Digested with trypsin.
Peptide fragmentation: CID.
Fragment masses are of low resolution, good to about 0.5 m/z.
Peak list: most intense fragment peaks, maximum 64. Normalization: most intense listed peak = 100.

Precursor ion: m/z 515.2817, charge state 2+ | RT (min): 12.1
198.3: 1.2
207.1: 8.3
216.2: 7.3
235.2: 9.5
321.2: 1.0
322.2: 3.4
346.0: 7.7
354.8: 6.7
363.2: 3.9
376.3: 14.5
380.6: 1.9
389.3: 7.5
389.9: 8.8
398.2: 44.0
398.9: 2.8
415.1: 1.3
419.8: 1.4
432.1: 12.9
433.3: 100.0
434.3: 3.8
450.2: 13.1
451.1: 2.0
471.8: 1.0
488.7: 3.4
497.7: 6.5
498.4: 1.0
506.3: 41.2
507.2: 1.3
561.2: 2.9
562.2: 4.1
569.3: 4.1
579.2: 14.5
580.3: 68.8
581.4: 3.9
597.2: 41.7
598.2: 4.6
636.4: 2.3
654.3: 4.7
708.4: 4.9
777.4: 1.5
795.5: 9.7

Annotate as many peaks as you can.
y1 +K[TMT6plex] = 376.3, y2 +G = 433.3, y3 +F = 580.3, y4 +Q = 708.4, y4(2+) = 354.8, y5 +S = 795.5, y5(2+) = 398.2, b2 +SF = 235.2, b3 +S = 322.2, b4 +Q = 450.2, b5 +F = 597.2, b6 +G = 654.3, b4-18 = 432.1, b5-18 = 579.2, b6-18 = 636.4, a2 = 207.1, a5 = 569.3, parent-18(2+) = 506.3, y2 13C = 434.3, b4 13C = 451.1, y3 13C = 581.4, b5 13C = 598.2

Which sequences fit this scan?
SFSQFGK[TMT6plex]
Certainty: confident, 99%
Competing matches: none in contention

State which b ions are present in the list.
b2, b3, b4, b5 and b6.

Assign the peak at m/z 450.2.
m/z 450.2: b4, the first 4 residues (SFSQ), charge 1+.

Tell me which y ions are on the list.
y1, y2, y3, y4 and y5.